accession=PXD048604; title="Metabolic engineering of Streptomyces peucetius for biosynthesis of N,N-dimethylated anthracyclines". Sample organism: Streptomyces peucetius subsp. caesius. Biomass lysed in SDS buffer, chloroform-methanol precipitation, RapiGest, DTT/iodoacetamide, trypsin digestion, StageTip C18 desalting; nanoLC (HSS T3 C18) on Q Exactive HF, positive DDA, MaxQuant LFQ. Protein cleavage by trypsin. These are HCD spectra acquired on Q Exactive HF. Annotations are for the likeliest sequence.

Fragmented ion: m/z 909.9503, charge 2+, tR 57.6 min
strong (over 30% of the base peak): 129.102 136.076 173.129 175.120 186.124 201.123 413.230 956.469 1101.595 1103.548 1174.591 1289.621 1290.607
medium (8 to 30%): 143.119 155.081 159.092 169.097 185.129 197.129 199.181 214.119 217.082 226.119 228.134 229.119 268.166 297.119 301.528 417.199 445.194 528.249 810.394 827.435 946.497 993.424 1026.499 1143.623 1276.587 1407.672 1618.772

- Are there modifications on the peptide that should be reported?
  No, there is none to report.

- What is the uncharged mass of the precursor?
  Applying (m/z − 1.00728) × 2 yields 1817.886 Da.

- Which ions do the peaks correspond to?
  {"173.129": "a2", "201.123": "b2", "1289.621": "y11", "175.120": "y1", "413.230": "y3", "1103.548": "y9", "956.469": "y8", "1174.591": "y10", "417.199": "b4", "827.435": "y7", "229.119": "int. DI", "217.082": "int. TD", "1618.772": "y14", "445.194": "int. TDID", "528.249": "y4"}

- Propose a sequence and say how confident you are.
  TVTDIDAFESVLDHTR
Est. probability: 99%

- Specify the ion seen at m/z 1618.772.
  The ion at m/z 1618.772 is y14, corresponding to the last 14 residues (TDIDAFESVLDHTR), charge 1+.